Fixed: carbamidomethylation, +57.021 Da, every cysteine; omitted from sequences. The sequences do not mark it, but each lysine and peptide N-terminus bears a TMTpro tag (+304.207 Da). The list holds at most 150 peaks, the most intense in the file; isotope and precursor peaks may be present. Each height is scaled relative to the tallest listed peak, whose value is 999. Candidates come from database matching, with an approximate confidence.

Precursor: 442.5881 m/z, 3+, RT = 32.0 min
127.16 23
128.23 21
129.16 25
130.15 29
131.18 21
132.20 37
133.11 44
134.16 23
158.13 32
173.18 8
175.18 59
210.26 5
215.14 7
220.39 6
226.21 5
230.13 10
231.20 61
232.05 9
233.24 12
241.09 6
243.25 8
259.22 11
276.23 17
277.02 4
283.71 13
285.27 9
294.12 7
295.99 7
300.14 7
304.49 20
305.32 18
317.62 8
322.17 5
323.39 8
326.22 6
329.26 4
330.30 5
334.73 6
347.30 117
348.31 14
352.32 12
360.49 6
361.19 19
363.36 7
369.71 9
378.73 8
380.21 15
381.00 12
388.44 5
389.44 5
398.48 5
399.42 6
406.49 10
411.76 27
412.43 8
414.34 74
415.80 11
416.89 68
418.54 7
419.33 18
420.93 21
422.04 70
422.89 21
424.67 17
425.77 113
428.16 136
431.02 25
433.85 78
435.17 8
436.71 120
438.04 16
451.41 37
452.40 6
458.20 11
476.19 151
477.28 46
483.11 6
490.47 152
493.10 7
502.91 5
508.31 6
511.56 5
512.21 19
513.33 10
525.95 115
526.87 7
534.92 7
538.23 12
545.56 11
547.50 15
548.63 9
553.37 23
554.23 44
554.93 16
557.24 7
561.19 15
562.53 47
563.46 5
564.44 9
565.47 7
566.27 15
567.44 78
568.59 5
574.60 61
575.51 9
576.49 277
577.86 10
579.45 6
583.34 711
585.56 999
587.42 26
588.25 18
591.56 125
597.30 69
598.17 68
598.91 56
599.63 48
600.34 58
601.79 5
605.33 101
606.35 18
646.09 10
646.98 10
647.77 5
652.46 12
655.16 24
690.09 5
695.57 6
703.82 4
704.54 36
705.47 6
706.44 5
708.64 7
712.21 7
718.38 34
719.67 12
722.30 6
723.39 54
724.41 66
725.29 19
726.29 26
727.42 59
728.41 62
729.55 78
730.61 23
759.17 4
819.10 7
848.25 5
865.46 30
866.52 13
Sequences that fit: {"RFLEEATR": "99%"}
Mods: only the fixed ones
Molecular formula: C52[13C]7H97N15[15N]2O17
Share of listed intensity explained: 25%
Bond coverage: 7 of 7
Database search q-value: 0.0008
Species: Mus musculus
Measured neutral mass: 1324.742 Da
Order not shown by the fragments: none
Matched peaks: 576.49 b7++ | 490.47 b5++ | 476.19 y4 | 591.56 b2-NH3 | 436.71 prec-H2O+++ | 347.30 y3 | 525.95 b6++ | 425.77 b4++ | 605.33 y5 | 175.18 y1 | 477.28 y4 13C | 718.38 y6 | 865.46 y7 | 606.35 y5 13C | 866.52 y7 13C

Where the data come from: Sample origin: Mus musculus. Recorded for this sample: material: liver; mixed channels: liver from 8 mouse strains (129S1/SvImJ, A/J, C57BL/6J, CAST/EiJ, NOD/ShiLtJ, NZO/HlLtJ, PWK/PhJ, WSB/EiJ). Cleaved with trypsin. The peptide ions were fragmented by CID; the mass spectrometer was Orbitrap Eclipse. Fragment tolerance: 0.5 m/z.